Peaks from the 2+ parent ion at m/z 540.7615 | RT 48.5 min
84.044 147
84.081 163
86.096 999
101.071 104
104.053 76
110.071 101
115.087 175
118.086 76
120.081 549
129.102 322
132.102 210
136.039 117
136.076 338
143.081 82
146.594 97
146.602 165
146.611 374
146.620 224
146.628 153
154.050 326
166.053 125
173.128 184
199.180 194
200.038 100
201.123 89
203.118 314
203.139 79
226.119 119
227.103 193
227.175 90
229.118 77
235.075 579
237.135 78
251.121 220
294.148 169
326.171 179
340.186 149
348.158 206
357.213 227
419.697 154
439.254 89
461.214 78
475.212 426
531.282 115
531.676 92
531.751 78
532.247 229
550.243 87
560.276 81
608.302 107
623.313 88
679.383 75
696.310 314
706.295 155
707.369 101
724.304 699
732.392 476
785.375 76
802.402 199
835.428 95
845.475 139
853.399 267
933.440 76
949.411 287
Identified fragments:
mz,ion
132.102,y1 +L
357.213,y3 +PQ
531.282,y5 +SS
802.402,y7 +DR
933.440,y8 +M
550.243,b4
724.304,b6 +SS
949.411,b8 +PQ
475.212,b8++
340.186,y3-NH3
785.375,y7-NH3
706.295,b6-H2O
251.121,a2
696.310,a6
531.751,precursor-H2O++
532.247,precursor-NH3++
84.044,immonium Q-NH3
86.096,immonium L/I
101.071,immonium Q
104.053,immonium M
120.081,immonium F
Putative peptide: FMDRSSPQL
Conf.: 0.99
Error: +1.4 ppm
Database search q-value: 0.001
Organism: Homo sapiens
Measured neutral mass: 1079.508 Da
Stretches of unproven order: D3-R4, P7-Q8

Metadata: Organism: Homo sapiens. Experimental condition: run type: fraction series; strain: SK-N-MC expressing HLA-A*02:01; material: cells; health: Ewing sarcoma; treatment: interferon gamma; dose: 100 IU/mL; time: 24 h; extract: HLA class I peptides (bb7.2 immunoprecipitation); fraction: 6. Protease: none. Instrument: Orbitrap Fusion; fragmentation: HCD.